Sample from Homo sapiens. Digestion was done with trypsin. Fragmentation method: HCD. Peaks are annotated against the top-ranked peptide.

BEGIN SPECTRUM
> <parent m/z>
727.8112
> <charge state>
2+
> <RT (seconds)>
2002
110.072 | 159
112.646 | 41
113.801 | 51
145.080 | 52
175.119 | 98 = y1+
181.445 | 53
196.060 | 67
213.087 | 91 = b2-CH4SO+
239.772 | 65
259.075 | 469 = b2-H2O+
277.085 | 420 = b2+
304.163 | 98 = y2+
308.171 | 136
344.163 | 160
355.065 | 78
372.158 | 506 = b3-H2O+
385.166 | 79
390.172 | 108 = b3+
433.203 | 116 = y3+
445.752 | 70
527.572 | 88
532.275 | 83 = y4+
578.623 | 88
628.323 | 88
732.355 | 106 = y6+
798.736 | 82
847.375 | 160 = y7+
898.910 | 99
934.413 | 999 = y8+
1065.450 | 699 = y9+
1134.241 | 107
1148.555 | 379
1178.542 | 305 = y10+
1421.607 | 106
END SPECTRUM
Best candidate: EM(ox)IMSDEAVEER, 99%
Modified residues: oxidation on M2 | Chemical formula: C57H95N15O25S2 | Calculated monoisotopic mass: 1453.6065 Da | Cleavages seen: 9 of 11 | Order not fixed by the main ion series: E1-M2, E7-A8